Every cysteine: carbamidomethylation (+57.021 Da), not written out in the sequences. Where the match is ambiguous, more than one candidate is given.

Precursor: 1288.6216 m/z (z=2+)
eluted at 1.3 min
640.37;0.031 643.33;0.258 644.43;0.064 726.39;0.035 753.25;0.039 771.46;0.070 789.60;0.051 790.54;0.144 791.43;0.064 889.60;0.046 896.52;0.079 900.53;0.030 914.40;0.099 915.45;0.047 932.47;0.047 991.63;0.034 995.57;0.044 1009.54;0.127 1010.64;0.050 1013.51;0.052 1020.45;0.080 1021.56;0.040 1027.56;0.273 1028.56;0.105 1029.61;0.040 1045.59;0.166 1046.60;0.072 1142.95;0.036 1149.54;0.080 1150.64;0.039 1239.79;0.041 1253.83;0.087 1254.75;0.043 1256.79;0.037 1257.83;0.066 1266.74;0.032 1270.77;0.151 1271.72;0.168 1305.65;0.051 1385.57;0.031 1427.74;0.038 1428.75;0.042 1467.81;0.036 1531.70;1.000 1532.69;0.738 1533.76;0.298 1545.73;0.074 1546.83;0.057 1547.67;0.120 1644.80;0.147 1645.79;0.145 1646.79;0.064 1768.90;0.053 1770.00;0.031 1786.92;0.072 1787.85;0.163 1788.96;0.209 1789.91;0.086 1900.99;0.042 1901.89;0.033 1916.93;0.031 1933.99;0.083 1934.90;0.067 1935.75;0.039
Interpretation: TTDVTGTIE[+14.0157]LPEGVEMVM[+15.9949]PGDNIK
Conf.: strong
Alternatives: none close
Modified residues: methylation on E9 and oxidation on M18
Calculated monoisotopic mass: 2575.2397 Da
Error: -4.3 ppm
Share of listed intensity explained: 71%
Measured neutral mass: 2575.229 Da
Order not fixed by the main ion series: T1-T7, P11-E12, G13-V14, P19-K24
Assigned peaks:
  643.33 y6+
  644.43 y6+ isotope
  771.46 b8-H2O+
  790.54 y7+
  791.43 y7+ isotope
  889.60 y8+
  914.40 b9-H2O+
  932.47 b9+
  1020.45 y9+
  1021.56 y9+ isotope
  1027.56 b10-H2O+
  1028.56 b10-H2O+ isotope
  1045.59 b10+
  1046.60 b10+ isotope
  1149.54 y10+
  1150.64 y10+ isotope
  1271.72 b12+
  1305.65 y12+
  1427.74 b14+
  1428.75 b14+ isotope
  1531.70 y14+
  1532.69 y14+ isotope
  1644.80 y15+
  1645.79 y15+ isotope
  1768.90 b17-H2O+
  1770.00 b17-H2O+ isotope
  1786.92 b17+
  1787.85 y16+
  1788.96 y16+ isotope
  1900.99 y17+
  1901.89 y17+ isotope
  1916.93 b18-NH3+
  1933.99 b18+
  1934.90 b18+ isotope

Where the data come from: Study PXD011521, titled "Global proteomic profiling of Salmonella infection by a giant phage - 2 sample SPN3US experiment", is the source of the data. Proteins were subjected to digestion with trypsin. The experiment used LTQ Orbitrap Velos as its mass spectrometer. MS2 resolution: low (0.5 m/z tolerance).